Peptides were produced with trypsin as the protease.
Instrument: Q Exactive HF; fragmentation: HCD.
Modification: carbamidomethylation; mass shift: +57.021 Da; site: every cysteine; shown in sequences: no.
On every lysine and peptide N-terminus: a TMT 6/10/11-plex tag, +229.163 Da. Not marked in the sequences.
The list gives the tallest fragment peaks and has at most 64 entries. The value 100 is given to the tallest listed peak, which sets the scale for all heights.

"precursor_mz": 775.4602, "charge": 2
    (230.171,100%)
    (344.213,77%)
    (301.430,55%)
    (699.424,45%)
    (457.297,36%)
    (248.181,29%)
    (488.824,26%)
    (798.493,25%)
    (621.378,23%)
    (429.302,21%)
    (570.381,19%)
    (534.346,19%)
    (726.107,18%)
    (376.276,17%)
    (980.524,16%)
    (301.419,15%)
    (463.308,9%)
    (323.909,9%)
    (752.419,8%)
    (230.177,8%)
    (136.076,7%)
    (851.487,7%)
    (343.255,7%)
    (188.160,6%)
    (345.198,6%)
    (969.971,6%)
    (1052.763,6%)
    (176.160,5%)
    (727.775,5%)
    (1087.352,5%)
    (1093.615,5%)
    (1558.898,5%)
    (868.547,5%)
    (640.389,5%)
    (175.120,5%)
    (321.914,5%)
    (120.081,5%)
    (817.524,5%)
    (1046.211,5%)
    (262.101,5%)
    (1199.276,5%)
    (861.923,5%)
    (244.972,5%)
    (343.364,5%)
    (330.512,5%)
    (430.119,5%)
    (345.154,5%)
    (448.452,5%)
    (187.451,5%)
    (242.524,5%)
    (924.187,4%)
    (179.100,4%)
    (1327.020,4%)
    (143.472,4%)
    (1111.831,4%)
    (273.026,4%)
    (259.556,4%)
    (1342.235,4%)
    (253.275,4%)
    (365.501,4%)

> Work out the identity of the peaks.
376.276: y1 +K, 463.308: y2 +S, 534.346: y3 +A, 621.378: y4 +S, 752.419: y5 +M, 851.487: y6 +V, 980.524: y7 +E, 1093.615: y8 +I, 344.213: b1 +N, 457.297: b2 +I, 570.381: b3 +I, 699.424: b4 +E, 798.493: b5 +V, 429.302: a2, 230.171: tag ion

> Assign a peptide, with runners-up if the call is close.
NIIEVMSASK
Match probability: 99%
Not ruled out: none found